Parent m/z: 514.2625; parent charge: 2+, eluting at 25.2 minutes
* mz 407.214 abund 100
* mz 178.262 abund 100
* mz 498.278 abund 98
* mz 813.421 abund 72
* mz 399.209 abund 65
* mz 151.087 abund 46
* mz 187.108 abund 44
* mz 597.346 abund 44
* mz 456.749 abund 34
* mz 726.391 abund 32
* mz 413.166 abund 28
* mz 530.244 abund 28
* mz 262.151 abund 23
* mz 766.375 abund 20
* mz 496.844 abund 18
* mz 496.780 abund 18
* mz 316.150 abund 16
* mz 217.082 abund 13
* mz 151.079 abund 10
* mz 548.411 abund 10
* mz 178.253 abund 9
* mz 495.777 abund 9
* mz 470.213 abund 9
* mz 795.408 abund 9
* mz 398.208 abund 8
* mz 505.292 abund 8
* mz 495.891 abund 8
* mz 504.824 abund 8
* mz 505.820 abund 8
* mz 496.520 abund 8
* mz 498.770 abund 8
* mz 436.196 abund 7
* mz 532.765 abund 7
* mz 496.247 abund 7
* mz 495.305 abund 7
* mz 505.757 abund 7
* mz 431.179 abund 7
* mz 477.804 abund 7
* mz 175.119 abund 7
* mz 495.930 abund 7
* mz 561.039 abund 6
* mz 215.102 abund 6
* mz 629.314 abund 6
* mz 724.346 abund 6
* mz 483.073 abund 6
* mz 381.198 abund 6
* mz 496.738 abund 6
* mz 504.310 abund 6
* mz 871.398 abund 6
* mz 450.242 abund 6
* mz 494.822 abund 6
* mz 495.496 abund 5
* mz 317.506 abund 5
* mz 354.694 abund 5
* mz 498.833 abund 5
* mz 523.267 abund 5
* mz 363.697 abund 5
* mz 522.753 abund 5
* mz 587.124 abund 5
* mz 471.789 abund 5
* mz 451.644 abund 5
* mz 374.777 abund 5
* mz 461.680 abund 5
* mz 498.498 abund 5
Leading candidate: DVSEVVHSR (0.99)
Molecular formula: C42H70N14O16; Error: +1.0 ppm; Share of listed intensity explained: 61%; Protein match: Disks large homolog 3 (DLG3, Q92796); Residues: 190-198; Measured neutral mass: 1026.510 Da; Order taken from the database: none
Peak assignments:
- 175.119: y1
- 187.108: a2
- 215.102: b2
- 217.082: int(SE)
- 262.151: y2
- 316.150: int(VSE)
- 354.694: y6-H2O^2+
- 363.697: y6^2+
- 381.198: y3-H2O
- 398.208: y7-H2O^2+
- 399.209: y3
- 407.214: y7^2+
- 413.166: b4-H2O
- 431.179: b4
- 456.749: y8^2+
- 498.278: y4
- 530.244: b5
- 597.346: y5
- 629.314: b6
- 726.391: y6
- 766.375: b7
- 795.408: y7-H2O
- 813.421: y7

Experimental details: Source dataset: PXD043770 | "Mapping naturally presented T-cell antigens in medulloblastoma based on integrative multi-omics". Sample source (organism): Homo sapiens. The sample: material: brain tumor tissue; clinical group: medulloblastoma; extract: HLA class I immunoprecipitation (W6/32). Proteolytic digestion was not part of the sample preparation. Acquired on Orbitrap Fusion Lumos with CID.